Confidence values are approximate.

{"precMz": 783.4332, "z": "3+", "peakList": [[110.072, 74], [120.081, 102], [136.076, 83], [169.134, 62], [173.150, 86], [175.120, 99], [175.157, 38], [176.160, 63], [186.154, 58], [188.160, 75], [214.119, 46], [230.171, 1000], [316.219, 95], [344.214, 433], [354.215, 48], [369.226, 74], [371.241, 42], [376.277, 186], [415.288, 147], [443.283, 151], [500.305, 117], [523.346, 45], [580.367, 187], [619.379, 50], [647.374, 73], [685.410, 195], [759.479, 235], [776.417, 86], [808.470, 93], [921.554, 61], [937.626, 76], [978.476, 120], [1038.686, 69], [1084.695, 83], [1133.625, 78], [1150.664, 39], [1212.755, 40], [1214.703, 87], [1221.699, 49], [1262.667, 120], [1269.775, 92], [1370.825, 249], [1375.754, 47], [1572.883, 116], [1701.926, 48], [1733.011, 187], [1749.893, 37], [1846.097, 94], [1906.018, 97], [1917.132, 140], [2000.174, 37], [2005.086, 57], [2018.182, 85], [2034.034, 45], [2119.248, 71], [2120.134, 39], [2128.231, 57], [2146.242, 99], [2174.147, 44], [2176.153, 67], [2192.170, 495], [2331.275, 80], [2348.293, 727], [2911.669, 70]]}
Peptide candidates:
- [TMT6plex]-NVGFESDTGGAFK[TMT6plex]GFK[TMT6plex] - confident, 99%
Molecular formula: C99[13C]12H169N22[15N]3O30
Error: -0.1 ppm
Share of listed intensity explained: 55%
Species: Homo sapiens
Precursor neutral mass: 2347.278 Da
What each peak is: 376.277 -> y1, 523.346 -> y2, 580.367 -> y3, 937.626 -> y4, 1084.695 -> y5, 1212.755 -> y7, 1269.775 -> y8, 1370.825 -> y9, 1572.883 -> y11, 1701.926 -> y12, 1906.018 -> y14, 2005.086 -> y15, 344.214 -> b1, 443.283 -> b2, 500.305 -> b3, 647.374 -> b4, 776.417 -> b5, 978.476 -> b7, 316.219 -> a1, 415.288 -> a2, 619.379 -> a4, 2348.293 -> p, 120.081 -> imm. F, 230.171 -> cleaved tag

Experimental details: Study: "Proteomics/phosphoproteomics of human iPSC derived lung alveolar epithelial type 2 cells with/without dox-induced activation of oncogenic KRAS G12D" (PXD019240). Sample from Homo sapiens. The peptides result from digestion with trypsin. Spectrometer: Q Exactive HF-X. Multiply charged fragments may be listed at their singly charged m/z, since the data were charge-deconvoluted.